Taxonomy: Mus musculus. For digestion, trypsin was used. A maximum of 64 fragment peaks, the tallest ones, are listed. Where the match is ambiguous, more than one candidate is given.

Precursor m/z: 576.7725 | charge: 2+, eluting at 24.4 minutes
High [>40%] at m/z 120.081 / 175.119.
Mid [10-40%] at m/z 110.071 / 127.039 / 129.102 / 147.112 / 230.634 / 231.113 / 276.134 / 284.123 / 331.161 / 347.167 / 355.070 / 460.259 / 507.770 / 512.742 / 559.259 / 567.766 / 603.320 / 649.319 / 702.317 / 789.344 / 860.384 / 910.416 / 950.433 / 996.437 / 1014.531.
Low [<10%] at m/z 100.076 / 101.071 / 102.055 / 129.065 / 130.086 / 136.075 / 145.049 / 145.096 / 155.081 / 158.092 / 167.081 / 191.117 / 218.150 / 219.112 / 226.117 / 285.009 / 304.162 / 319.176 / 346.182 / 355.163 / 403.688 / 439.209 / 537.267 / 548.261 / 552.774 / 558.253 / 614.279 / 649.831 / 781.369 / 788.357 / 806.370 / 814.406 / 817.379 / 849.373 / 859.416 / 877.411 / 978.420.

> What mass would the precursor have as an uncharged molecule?
Taking the proton mass 1.00728 off the m/z and then multiplying by 2 gives 1151.530 Da.

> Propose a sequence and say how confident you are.
GAFASSGDRER
How sure: very high, 99%

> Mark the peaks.
a_2	101.071
Imm-E	102.055
Imm-F	120.081
b_2	129.065
y_1-NH3	158.092
y_1	175.119
int. AF-CO	191.117
int. AF	219.112
b_3	276.134
y_2	304.162
a_4	319.176
b_4	347.167
y_7²⁺	403.688
y_8²⁺	439.209
y_3	460.259
y_9²⁺	512.742
y_10²⁺	548.261
y_4-NH3	558.253
prec-H2O²⁺	567.766
y_6-NH3	702.317
y_7-H2O	788.357
y_7-NH3	789.344
y_7	806.370
b_9	849.373
y_8-H2O	859.416
y_8-NH3	860.384
y_8	877.411
a_10	950.433
b_10	978.420

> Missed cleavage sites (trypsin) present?
The chain stayed uncut after R9, which makes 1.

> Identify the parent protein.
Tapasin-related protein (Tapbpl, Q8VD31), residues 53 to 63.

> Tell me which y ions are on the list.
y1, y2, y3, y7, y8, y9 and y10.